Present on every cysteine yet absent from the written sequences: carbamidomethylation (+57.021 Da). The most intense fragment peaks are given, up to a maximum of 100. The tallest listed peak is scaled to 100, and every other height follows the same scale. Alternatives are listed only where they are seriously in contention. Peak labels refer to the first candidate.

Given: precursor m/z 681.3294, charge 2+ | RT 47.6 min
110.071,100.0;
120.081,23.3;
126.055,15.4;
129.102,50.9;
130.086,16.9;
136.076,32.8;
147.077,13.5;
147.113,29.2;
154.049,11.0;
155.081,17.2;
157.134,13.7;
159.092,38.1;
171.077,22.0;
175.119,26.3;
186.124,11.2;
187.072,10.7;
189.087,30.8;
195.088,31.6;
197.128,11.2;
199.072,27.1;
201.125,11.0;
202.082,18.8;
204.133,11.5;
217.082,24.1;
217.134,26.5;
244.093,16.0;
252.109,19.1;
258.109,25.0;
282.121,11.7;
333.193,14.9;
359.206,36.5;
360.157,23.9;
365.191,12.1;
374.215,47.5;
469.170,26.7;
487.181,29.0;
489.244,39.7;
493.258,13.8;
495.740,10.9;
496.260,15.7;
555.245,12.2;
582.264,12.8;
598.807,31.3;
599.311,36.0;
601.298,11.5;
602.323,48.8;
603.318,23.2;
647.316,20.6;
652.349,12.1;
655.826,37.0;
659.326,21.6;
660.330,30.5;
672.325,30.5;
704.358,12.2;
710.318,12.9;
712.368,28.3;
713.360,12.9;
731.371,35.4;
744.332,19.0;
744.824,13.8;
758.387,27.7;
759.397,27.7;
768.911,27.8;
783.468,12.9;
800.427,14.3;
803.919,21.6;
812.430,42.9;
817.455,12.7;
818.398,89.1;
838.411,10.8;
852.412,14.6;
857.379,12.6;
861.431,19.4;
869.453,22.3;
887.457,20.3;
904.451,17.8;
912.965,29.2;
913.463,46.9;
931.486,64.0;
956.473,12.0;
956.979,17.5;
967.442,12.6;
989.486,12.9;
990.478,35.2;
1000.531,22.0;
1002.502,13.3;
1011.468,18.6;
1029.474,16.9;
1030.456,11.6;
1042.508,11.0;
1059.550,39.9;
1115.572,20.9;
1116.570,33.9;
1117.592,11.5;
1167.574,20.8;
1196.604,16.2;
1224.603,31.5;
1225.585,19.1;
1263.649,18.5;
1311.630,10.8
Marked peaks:
110.071	Imm-H
120.081	Imm-F
129.102	y1-H2O
130.086	y1-NH3
147.113	y1
159.092	Imm-W
195.088	b2
282.121	b3
333.193	y2
652.349	y5
672.325	precursor-H2O^2
710.318	b7
838.411	y7
857.379	b8
967.442	y8
1011.468	b10-H2O
1029.474	b10
1167.574	y10
1224.603	y11
Candidate: HGSIEADFTAWK [99%]
Monoisotopic mass: 1360.6412 Da | Precursor error: +2.3 ppm | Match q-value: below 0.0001 | Protein match: S-adenosyl-L-methionine-dependent tRNA 4-demethylwyosine synthase TYW1 (Tyw1, Q8BJM7) | Residues: 214-225 | Protein's organism: Mus musculus | Neutral mass: 1360.644 Da | Order taken from the database: A6-D7, T9-A10

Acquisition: The sample was sourced from Mus musculus. Digest: trypsin. Instrument used: Orbitrap Exploris 480. Fragmentation used: HCD.